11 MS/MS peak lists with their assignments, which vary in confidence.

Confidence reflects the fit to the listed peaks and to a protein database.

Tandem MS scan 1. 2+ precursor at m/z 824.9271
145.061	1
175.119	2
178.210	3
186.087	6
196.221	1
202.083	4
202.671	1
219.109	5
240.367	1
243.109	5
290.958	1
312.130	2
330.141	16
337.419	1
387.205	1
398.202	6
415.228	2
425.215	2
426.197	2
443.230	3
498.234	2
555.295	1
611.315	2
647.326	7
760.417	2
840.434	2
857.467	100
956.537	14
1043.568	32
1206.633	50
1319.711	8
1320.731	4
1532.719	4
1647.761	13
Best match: SGGQIYSVPIGGMVQR
Confidence: confident
PTMs: none
Formula: C71H117N21O22S
Mass error: -0.4 ppm
From protein: proteasome endopeptidase complex (LOC113492907, A0A7E5VDS5)
Protein positions: 132-147
Protein's organism: Trichoplusia ni
Peak assignments:
145.061	b2
175.119	y1
186.087	internal GQ
202.083	b3
243.109	internal GGQ
312.130	b4-H2O
330.141	b4
415.228	a5
425.215	b5-H2O
426.197	b5-NH3
443.230	b5
555.295	internal PIGGMV
647.326	y6
760.417	y7
840.434	y8-NH3
857.467	y8
956.537	y9
1043.568	y10
1206.633	y11
1319.711	y12

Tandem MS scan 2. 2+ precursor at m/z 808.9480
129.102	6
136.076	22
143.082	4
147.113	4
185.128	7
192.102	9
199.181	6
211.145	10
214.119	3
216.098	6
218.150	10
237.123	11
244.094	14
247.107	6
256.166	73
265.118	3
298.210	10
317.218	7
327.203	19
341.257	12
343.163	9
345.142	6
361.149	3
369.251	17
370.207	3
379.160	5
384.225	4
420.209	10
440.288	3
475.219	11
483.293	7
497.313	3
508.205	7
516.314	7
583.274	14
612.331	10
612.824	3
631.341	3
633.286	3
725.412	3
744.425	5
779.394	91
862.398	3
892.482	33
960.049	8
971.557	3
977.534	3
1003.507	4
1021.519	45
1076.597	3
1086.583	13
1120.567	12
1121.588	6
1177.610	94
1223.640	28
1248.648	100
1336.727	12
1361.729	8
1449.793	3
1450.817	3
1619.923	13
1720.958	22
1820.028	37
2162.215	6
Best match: AALIAGVELPVYDASK
Confidence: confident
PTMs: none
Formula: C74H121N17O23
Mass error: -0.4 ppm
From protein: Mitochondrial uncoupling protein Bmcp (LOC113501478, A0A7E5WCJ5)
Protein positions: 174-189
Protein's organism: Trichoplusia ni
Peak assignments:
129.102	y1-H2O
136.076	imm. Y
143.082	b2
147.113	y1
185.128	internal AL
211.145	internal LP
256.166	b3
298.210	internal ALI
341.257	a4
369.251	b4
420.209	y4
440.288	b5
475.219	internal PVYD
497.313	b6
583.274	y5
633.286	internal PVYDAS
725.412	b8
779.394	y7
892.482	y8
1003.507	y9-H2O
1021.519	y9
1177.610	y11
1248.648	y12
1361.729	y13

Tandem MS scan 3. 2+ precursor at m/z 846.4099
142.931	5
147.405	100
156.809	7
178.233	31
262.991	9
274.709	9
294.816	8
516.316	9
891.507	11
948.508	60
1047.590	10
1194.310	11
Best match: GLDDDEVGFLDLVER
Confidence: fairly confident
PTMs: none
Formula: C73H114N18O28
Mass error: +0.1 ppm
Peak assignments:
516.316	y4
891.507	y7
948.508	y8
1047.590	y9

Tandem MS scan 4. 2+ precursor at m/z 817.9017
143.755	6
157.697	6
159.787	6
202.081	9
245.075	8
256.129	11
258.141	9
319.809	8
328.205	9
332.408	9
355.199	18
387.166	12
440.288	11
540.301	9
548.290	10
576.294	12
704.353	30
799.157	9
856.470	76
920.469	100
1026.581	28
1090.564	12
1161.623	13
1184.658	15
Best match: NSNASAGLPLGFM[Oxidation]SPR
Confidence: fairly confident
PTMs: oxidation on M13
Formula: C69H111N21O23S
Mass error: +0.4 ppm
From protein: Transcription elongation factor SPT5 (LOC113493058, A0A7E5VEG3)
Protein positions: 712-727
Protein's organism: Trichoplusia ni
Peak assignments:
202.081	b2
387.166	b4
856.470	y8-CH4SO
920.469	y8
1026.581	y10-CH4SO
1090.564	y10
1161.623	y11

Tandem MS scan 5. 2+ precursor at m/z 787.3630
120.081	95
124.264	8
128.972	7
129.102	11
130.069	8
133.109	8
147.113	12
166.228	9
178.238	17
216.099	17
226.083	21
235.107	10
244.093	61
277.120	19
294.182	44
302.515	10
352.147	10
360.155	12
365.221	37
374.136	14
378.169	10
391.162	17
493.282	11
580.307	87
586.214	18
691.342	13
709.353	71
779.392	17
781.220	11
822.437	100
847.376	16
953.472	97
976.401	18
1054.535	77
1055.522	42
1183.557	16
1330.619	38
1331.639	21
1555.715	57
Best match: QDFETMLESQAFK
Confidence: confident
PTMs: none
Formula: C69H104N16O24S
Mass error: -1.0 ppm
From protein: Uncharacterized protein LOC113505506 (LOC113505506, A0A7E5WTC1)
Protein positions: 1028-1040
Protein's organism: Trichoplusia ni
Peak assignments:
120.081	imm. F
129.102	y1-H2O
147.113	y1
216.099	a2
226.083	b2-H2O
244.093	b2
277.120	internal FE
294.182	y2
360.155	internal FET-H2O
365.221	y3
374.136	b3-NH3
378.169	internal FET
391.162	b3
493.282	y4
580.307	y5
691.342	y6-H2O
709.353	y6
822.437	y7
847.376	b7-H2O
953.472	y8
976.401	b8-H2O
1054.535	y9
1183.557	y10
1330.619	y11

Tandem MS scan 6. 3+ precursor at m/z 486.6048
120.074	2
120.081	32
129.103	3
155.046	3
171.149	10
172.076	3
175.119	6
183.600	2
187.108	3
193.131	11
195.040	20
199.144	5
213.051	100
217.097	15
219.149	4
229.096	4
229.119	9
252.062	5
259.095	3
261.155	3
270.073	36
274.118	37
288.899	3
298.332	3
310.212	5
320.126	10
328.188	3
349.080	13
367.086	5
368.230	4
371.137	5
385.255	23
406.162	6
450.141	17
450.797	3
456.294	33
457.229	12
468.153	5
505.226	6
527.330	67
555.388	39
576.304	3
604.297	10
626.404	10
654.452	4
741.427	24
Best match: VVEEFIDVAAPLR
Confidence: confident
PTMs: none
Formula: C67H108N16O20
Mass error: -0.0 ppm
From protein: Vinculin (LOC113497872, A0A7E5VYM8)
Protein positions: 485-497
Protein's organism: Trichoplusia ni
Peak assignments:
120.081	imm. F
171.149	a2
175.119	y1
193.131	y3²⁺
199.144	b2
328.188	b3
368.230	y3-NH3
385.255	y3
406.162	internal EEF
456.294	y4
457.229	b4
505.226	internal VEEF
527.330	y5
576.304	a5
604.297	b5
626.404	y6
741.427	y7

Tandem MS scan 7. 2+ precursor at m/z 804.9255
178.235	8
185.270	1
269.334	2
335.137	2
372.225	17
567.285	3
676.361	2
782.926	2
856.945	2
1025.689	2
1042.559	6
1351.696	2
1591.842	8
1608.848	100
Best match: RTPPDQLATQTQPR
Confidence: tentative
Peak assignments:
567.285	b5
676.361	y12²⁺
1042.559	y9
1351.696	y12
1608.848	prec

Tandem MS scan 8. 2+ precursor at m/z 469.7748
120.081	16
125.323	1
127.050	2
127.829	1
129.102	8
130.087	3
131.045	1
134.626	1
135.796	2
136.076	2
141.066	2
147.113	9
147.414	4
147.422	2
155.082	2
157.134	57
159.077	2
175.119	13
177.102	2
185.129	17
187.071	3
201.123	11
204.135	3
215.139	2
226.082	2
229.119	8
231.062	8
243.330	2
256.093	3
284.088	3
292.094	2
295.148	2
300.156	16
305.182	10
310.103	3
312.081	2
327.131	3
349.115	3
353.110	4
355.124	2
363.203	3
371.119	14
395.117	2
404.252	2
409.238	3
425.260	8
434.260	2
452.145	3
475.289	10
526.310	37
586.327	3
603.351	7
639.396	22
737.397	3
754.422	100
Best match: AIDITLHR
Confidence: confident
PTMs: none
Formula: C41H71N13O12
Mass error: +0.6 ppm
From protein: TraB domain-containing protein-like isoform X1 (LOC113502538, A0A7E5WIH9)
Protein positions: 243-250
Protein's organism: Trichoplusia ni
Peak assignments:
157.134	a2
175.119	y1
185.129	b2
201.123	internal ID-CO
215.139	internal IT
229.119	internal ID
295.148	y2-NH3
300.156	b3
425.260	y3
434.260	y7²⁺
526.310	y4
639.396	y5
737.397	y6-NH3
754.422	y6

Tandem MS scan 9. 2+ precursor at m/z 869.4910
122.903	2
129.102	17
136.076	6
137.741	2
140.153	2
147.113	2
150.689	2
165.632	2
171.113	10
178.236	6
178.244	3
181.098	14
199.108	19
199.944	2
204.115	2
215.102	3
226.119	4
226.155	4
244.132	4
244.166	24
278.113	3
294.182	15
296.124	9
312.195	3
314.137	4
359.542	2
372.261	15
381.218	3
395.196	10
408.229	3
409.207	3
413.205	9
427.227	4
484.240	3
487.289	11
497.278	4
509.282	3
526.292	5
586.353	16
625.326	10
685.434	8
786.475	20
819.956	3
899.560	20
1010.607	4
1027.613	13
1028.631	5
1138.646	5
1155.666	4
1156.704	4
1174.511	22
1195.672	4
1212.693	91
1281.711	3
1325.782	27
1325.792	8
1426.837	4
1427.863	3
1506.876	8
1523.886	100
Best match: VDPTLGQQITVVDKPK
Confidence: confident
PTMs: none
Formula: C77H132N20O25
Mass error: +0.1 ppm
Peak assignments:
129.102	y1-H2O
147.113	y1
171.113	internal LG
181.098	internal PT-H2O
199.108	internal PT
215.102	b2
226.155	y2-H2O
244.132	internal DK
244.166	y2
294.182	internal PTL-H2O
296.124	internal DPT-H2O
312.195	internal PTL
314.137	internal DPT
372.261	y3
395.196	b4-H2O
413.205	b4
487.289	y4
526.292	b5
586.353	y5
685.434	y6
786.475	y7
819.956	y15²⁺
899.560	y8
1010.607	y9-NH3
1027.613	y9
1138.646	y10-NH3
1155.666	y10
1195.672	y11-NH3
1212.693	y11
1325.782	y12
1426.837	y13
1506.876	y14-NH3
1523.886	y14

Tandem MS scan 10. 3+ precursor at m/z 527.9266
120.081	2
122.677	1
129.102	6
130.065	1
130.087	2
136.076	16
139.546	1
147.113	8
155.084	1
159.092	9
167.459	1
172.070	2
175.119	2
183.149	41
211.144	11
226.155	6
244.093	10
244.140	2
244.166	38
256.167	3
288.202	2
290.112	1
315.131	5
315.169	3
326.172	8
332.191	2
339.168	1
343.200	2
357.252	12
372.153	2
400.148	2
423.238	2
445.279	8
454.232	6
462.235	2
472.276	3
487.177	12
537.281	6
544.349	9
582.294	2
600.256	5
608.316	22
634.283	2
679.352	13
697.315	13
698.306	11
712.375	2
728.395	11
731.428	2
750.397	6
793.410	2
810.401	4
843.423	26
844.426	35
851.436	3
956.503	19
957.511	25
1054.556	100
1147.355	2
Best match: NGYELGPTAAANFTR
Confidence: fairly confident
PTMs: none
Formula: C69H104N20O23
Mass error: -0.2 ppm
Peak assignments:
120.081	imm. F
136.076	imm. Y
172.070	b2
175.119	y1
423.238	y3
537.281	y4
608.316	y5
634.283	b6
679.352	y6
750.397	y7
851.436	y8

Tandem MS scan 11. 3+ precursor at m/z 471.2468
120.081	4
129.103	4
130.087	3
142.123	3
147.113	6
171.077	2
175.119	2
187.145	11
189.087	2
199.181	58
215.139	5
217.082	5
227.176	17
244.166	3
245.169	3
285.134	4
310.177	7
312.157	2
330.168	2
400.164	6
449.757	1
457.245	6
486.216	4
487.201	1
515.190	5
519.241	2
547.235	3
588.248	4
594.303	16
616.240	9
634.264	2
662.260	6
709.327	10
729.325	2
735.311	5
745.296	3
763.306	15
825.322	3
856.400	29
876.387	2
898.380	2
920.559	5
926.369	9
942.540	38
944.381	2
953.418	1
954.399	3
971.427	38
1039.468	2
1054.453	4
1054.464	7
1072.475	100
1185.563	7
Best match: ILITDFDHFYK
Confidence: confident
PTMs: none
Formula: C69H98N14O18
Mass error: +0.2 ppm
Peak assignments:
120.081	imm. F
129.103	y1-H2O
130.087	y1-NH3
147.113	y1
187.145	internal IT-CO
189.087	internal TD-CO
199.181	a2
215.139	internal IT
217.082	internal TD
227.176	b2
285.134	internal HF
310.177	y2
312.157	internal ITD-H2O
330.168	internal ITD
400.164	internal FDH
457.245	y3
486.216	y7²⁺
515.190	internal DFDH
547.235	internal FDHF
594.303	y4
709.327	y5
856.400	y6
953.418	y7-H2O
954.399	y7-NH3
971.427	y7
1054.464	y8-H2O
1072.475	y8
1185.563	y9

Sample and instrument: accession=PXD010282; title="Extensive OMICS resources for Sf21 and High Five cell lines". The study's record names Spodoptera frugiperda and Trichoplusia ni. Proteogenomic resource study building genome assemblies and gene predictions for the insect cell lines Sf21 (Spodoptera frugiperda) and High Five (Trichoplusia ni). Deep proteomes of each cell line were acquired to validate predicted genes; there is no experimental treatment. Proteins were proteolysed with trypsin. Peaks come from MaxQuant's processed lists, in which most multiply charged fragments are given as 1+.